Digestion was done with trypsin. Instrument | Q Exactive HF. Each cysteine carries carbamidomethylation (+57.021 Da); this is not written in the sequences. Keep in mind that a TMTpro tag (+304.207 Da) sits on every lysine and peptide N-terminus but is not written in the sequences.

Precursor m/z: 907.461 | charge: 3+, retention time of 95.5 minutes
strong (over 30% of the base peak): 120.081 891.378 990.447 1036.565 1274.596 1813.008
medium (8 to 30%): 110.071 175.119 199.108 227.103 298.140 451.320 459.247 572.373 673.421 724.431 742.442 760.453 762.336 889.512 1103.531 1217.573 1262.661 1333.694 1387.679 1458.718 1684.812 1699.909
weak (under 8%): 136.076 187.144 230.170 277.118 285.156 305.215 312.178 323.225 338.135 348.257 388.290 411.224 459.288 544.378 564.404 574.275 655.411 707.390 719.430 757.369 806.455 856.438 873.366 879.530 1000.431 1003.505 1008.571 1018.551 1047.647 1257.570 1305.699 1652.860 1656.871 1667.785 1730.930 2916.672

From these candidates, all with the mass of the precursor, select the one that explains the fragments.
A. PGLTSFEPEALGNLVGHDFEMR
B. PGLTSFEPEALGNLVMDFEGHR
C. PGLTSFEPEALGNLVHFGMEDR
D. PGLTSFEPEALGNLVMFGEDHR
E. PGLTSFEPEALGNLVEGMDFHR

Answer: E, PGLTSFEPEALGNLVEGMDFHR.

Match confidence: confident
Fragment annotation: 1036.565 = b(7), 1274.596 = y(11), 120.081 = imm. F, 990.447 = y(8), 891.378 = y(7), 762.336 = y(6), 742.442 = b(5)-18, 760.453 = b(5), 227.103 = internal EP, 298.140 = internal PEA, 1684.812 = y(15), 673.421 = b(4), 1387.679 = y(12), 459.247 = y(3), 572.373 = b(3), 889.512 = b(6)-18, 175.119 = y(1), 1103.531 = y(9), 1217.573 = y(10), 110.071 = imm. H, 1333.694 = b(10), 199.108 = internal EP-28, 1458.718 = y(13), 1262.661 = b(9), 1008.571 = a(7), 305.215 = tag ion, 1257.570 = y(11)-17, 459.288 = b(2), 1730.930 = b(14), 277.118 = internal FE, 873.366 = y(7)-18, 285.156 = internal LGN, 1667.785 = y(15)-17, 655.411 = b(4)-18, 544.378 = a(3), 574.275 = y(4), 1305.699 = a(10), 312.178 = y(2), 1018.551 = b(7)-18, 411.224 = internal PEAL